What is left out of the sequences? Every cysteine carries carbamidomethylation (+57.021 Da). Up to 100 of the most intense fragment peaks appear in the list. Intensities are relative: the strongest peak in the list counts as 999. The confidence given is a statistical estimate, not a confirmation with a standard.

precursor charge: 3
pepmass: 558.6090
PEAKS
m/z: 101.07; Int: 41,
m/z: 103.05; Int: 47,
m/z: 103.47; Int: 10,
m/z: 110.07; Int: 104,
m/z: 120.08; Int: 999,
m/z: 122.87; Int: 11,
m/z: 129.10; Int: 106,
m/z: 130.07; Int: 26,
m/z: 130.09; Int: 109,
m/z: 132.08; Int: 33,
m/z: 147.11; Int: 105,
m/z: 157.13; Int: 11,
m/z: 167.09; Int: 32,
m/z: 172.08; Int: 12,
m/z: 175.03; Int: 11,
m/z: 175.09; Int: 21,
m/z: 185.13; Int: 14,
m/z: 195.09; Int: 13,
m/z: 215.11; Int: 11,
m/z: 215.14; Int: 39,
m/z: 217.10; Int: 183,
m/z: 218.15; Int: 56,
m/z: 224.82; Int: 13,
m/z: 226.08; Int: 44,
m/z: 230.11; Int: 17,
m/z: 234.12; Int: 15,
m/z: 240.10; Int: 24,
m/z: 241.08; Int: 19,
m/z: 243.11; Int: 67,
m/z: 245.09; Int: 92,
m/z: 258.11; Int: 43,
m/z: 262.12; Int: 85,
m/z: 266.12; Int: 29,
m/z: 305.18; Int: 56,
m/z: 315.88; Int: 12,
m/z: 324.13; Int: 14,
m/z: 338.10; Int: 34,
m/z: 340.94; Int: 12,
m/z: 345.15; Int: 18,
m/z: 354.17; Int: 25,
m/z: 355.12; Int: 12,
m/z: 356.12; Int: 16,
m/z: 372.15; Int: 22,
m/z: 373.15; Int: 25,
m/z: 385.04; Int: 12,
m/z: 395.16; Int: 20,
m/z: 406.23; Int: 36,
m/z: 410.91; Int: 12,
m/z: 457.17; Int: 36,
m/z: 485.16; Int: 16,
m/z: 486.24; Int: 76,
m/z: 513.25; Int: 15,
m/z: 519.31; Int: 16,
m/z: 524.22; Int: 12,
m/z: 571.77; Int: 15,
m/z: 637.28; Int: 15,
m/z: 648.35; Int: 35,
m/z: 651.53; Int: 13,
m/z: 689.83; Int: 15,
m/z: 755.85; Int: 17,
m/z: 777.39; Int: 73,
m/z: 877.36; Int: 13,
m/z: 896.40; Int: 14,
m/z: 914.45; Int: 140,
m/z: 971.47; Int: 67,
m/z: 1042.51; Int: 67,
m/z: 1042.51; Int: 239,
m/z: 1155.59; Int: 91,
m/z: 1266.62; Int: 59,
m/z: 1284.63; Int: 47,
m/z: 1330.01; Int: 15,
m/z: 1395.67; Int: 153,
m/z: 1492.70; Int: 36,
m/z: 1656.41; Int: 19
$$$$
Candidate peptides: no peptide assigned
Measured neutral mass: 1672.805 Da

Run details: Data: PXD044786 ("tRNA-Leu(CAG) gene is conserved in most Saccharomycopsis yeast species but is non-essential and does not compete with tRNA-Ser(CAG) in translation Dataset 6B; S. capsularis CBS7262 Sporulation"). Sample source (organism): Saccharomycopsis capsularis. Experimental condition: strain: CBS7262; material: cells; treatment: sporulation conditions; medium: YM agar; time: 24 days at 25°C. Protease: trypsin. The mass spectrometer used for acquisition was Q Exactive. These are deconvoluted peaks, so an ion of higher charge, the precursor included, can appear at its 1+ m/z.